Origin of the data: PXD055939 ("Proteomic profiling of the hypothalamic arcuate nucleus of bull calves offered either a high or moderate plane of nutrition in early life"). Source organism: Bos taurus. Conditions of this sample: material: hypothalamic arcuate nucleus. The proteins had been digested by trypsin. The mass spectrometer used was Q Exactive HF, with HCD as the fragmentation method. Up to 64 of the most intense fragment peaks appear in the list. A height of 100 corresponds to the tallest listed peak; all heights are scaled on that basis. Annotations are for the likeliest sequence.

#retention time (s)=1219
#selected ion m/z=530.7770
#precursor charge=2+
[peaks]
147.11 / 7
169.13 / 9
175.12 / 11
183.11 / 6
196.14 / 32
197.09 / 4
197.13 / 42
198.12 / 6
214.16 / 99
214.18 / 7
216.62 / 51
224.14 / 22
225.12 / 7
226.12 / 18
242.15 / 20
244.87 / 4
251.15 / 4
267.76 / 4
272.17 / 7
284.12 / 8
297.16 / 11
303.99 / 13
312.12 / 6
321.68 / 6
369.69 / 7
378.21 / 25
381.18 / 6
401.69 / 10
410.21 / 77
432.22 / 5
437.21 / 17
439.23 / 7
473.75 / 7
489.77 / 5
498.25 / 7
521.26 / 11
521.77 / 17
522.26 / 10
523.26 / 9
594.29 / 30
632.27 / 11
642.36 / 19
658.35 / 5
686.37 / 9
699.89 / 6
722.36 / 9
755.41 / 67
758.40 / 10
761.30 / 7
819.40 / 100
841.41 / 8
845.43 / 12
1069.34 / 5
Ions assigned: 147.11 [y1]; 381.18 [y3]; 523.26 [y5]; 594.29 [y6]; 722.36 [y7]; 819.40 [y8]; 410.21 [y8^2+]; 242.15 [b2]; 658.35 [y7-64]; 755.41 [y8-64]; 378.21 [y8-64^2+]; 401.69 [y8-17^2+]; 224.14 [b2-18]; 225.12 [b2-17]; 214.16 [a2]; 521.77 [precursor-18^2+]; 522.26 [precursor-17^2+]; 198.12 [PQ-28 internal]; 226.12 [PQ internal]; 297.16 [PQA internal]; 439.23 [PQAAA internal]
Candidates, best first:
- QIPQAAASM(ox)K (confidence 99%)
PTMs: oxidation on M9
Elemental formula: C44H77N13O15S
Error: +1.1 ppm
Explained intensity: 61%
Backbone bonds with an ion: 6 of 9
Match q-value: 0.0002
Organism: Bos taurus
Measured neutral mass: 1059.539 Da